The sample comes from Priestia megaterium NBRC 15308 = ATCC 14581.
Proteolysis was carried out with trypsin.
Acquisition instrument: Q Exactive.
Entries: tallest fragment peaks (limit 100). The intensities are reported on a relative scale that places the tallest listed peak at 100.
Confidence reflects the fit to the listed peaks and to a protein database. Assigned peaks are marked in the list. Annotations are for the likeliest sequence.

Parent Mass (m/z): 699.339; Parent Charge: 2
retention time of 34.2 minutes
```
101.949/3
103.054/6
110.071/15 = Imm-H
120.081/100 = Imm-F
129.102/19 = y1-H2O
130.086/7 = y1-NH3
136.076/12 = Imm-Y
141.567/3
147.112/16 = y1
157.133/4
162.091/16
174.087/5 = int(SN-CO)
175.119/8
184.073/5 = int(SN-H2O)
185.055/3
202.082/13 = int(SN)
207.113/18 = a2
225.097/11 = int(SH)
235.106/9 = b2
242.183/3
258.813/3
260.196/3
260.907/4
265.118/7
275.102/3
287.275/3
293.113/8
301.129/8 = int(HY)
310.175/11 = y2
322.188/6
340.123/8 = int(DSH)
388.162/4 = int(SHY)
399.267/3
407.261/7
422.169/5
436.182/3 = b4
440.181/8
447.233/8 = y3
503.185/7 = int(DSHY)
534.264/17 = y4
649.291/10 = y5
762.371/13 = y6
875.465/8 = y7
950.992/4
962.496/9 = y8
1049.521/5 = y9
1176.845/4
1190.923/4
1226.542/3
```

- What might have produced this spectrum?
  FSNSSLLDSHYK
How sure: 0.99

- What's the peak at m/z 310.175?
  Identity of m/z 310.175: y2 - the last 2 residues (YK), charge 1+.